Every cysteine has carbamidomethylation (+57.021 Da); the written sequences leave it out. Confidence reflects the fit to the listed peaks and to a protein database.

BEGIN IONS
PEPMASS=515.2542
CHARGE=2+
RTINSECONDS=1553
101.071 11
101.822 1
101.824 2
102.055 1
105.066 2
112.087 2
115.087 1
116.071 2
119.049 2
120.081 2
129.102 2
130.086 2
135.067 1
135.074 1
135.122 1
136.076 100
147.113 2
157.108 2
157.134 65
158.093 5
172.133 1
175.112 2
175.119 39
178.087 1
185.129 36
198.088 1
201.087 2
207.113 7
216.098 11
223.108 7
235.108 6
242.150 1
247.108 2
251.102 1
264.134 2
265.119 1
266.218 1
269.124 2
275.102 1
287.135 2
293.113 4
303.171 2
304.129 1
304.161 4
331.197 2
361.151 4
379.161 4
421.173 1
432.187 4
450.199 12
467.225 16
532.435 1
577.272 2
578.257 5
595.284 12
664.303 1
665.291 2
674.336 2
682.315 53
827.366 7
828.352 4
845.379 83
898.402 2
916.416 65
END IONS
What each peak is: y1+ +R = 175.119, y2+ +E = 304.161, y3+ +Y = 467.225, y4+ +Q = 595.284, y5+ +S = 682.315, y6+ +Y = 845.379, y7+ +A = 916.416, b2+ +IA = 185.129, y1-H2O+ = 157.108, y1-NH3+ = 158.093, y2-NH3+ = 287.135, y3-NH3+ = 450.199, y4-H2O+ = 577.272, y4-NH3+ = 578.257, y5-H2O+ = 664.303, y5-NH3+ = 665.291, y6-H2O+ = 827.366, y6-NH3+ = 828.352, y7-H2O+ = 898.402, a2+ = 157.134, internal SQ-H2O = 198.088, internal AY-CO = 207.113, internal SQ = 216.098, internal YS-CO = 223.108, internal AY = 235.108, internal YS = 251.102, internal YE-CO = 265.119, internal YE-H2O = 275.102, internal YE = 293.113, internal YSQ-H2O = 361.151, internal YSQ = 379.161, internal QYE = 421.173, imm(Q) = 101.071, imm(E) = 102.055, imm(R-NH3) = 112.087, imm(Y) = 136.076
ID: IAYSQYER [high, 99%]
PTMs: none; Molecular formula: C46H68N12O15; Theoretical neutral mass: 1028.4927 Da; Precursor error: +1.1 ppm; Matched intensity: 92%; Cleavages seen: 7 of 7; Precursor neutral mass: 1028.494 Da

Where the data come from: Biological source: Mus musculus. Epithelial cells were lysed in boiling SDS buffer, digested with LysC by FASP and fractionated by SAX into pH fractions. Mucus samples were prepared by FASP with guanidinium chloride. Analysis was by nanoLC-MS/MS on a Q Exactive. Experimental condition: treatment: germ-free. Fragmentation was carried out by HCD.